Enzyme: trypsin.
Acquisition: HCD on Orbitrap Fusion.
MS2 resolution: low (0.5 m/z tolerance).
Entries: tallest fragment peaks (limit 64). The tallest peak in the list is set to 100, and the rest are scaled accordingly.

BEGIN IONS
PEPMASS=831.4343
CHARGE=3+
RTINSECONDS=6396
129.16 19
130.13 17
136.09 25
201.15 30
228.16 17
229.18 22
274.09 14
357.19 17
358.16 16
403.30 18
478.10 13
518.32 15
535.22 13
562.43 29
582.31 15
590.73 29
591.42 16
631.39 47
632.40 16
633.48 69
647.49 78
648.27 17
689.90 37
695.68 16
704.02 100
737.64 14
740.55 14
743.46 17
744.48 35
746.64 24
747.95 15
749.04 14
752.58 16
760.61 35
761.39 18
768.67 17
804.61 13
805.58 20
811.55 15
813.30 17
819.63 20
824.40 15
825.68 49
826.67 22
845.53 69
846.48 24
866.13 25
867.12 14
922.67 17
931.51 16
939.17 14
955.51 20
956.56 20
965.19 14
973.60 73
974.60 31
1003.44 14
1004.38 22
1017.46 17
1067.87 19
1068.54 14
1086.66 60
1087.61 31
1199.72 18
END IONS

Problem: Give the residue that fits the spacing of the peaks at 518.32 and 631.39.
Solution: The step is 113.07; leucine or isoleucine (L/I) has residue mass 113.08 and matches it.

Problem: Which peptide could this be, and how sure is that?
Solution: DLEKEQQHDGLLLQTILDEVR - 99%

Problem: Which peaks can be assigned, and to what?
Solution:
a2 201.15
b2 229.18
y2 274.09
y3 403.30
y4 518.32
b9²⁺ 562.43
b10²⁺ 590.73
y5 631.39
y5 M+1 632.40
b11²⁺ 647.49
b12²⁺ 704.02
y6 744.48
b13²⁺ 760.61
y14²⁺ 811.55
b14²⁺ 824.40
precursor-H2O³⁺ 825.68
y7 845.53
y7 M+1 846.48
b15-H2O²⁺ 866.13
b16-H2O²⁺ 922.67
b16²⁺ 931.51
y8 973.60
y8 M+1 974.60
y17²⁺ 1004.38
y9 1086.66
y9 M+1 1087.61
y10 1199.72

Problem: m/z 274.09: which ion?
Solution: That peak, m/z 274.09, is y2: the last 2 residues (VR), charge 1+.

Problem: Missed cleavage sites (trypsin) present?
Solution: Yes, 1: after K4.

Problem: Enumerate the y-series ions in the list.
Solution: y2, y3, y4, y5, y6, y7, y8, y9, y10, y14 and y17.

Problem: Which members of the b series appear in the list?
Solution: b2, b9, b10, b11, b12, b13, b14 and b16.